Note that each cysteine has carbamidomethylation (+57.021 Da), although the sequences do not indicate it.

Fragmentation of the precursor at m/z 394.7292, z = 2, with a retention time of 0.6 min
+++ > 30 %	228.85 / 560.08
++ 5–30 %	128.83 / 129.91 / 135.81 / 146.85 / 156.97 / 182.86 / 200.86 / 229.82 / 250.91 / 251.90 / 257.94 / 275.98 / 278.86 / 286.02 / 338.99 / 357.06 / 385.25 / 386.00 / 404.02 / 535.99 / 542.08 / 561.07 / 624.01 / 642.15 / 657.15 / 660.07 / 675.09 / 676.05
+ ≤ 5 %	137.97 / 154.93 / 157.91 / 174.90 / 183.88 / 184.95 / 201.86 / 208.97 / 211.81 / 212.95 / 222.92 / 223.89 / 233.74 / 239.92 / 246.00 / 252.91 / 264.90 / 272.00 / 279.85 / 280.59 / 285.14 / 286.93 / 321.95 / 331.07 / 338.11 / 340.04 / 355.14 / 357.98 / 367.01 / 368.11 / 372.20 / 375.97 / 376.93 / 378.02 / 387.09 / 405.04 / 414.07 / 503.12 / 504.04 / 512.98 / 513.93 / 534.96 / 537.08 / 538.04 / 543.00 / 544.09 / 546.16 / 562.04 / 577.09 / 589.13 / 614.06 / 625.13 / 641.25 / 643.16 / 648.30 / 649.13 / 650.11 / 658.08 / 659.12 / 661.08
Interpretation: LDGVKEK
Certainty: 0.99
Other possibilities: none found
Formula: C34H61N9O12
Theoretical neutral mass: 787.4440 Da
Error: -0.2 ppm
Cleavages seen: 6 of 6
Protein match: Albumin (Alb, P07724)
Residues: 206-212
Taxon: Mus musculus
Residues whose order the peaks leave open: none
Interpreted peaks: y1-H2O (128.83), y1 (146.85), a2 (200.86), b2 (228.85), y2 (275.98), b3 (286.02), b4-H2O (367.01), y3 (404.02), y3 isotope (405.04), y4 (503.12), y4 isotope (504.04), y5-H2O (542.08), y5 (560.08), y5 isotope (561.07), b6 (642.15), b6 isotope (643.16), y6-H2O (657.15), y6 (675.09), y6 isotope (676.05)

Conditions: Origin (species): Mus musculus. Digestion protease: trypsin. Instrument of acquisition: LTQ Orbitrap Velos. Fragment masses are of low resolution, good to about 0.5 m/z.